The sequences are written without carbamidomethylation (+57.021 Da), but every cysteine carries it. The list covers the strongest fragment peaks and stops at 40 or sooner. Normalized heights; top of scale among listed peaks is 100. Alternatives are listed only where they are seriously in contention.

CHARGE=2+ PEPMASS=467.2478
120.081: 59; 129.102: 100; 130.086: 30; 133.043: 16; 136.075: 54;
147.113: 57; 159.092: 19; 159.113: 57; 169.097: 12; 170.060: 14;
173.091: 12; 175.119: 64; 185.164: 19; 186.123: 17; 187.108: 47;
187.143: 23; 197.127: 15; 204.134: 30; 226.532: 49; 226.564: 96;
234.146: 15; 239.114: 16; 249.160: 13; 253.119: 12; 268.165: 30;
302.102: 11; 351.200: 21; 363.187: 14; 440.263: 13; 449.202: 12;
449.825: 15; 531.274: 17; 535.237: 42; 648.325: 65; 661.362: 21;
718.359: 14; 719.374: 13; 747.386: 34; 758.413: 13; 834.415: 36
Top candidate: VSVLGDESK (high)
Chemical formula: C39H68N10O16 | Theoretical neutral mass: 932.4815 Da | Error: -0.5 ppm | Backbone bonds with an ion: 7 of 8 | Organism: Fervidobacterium changbaicum | Neutral mass: 932.481 Da | Residues the ladder does not order: G5-D6
Marked peaks: 129.102 y1-H2O; 130.086 y1-NH3; 147.113 y1; 159.113 a2; 169.097 b2-H2O; 187.108 b2; 234.146 y2; 268.165 b3-H2O; 363.187 y3; 535.237 y5; 648.325 y6; 747.386 y7; 834.415 y8

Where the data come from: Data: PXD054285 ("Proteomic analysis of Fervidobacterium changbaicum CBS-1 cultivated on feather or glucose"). Sample organism: Fervidobacterium changbaicum. The sample: strain: CBS-1; genome: CP026721. Proteins were cut into peptides with trypsin. For these measurements the instrument was Orbitrap Exploris 480.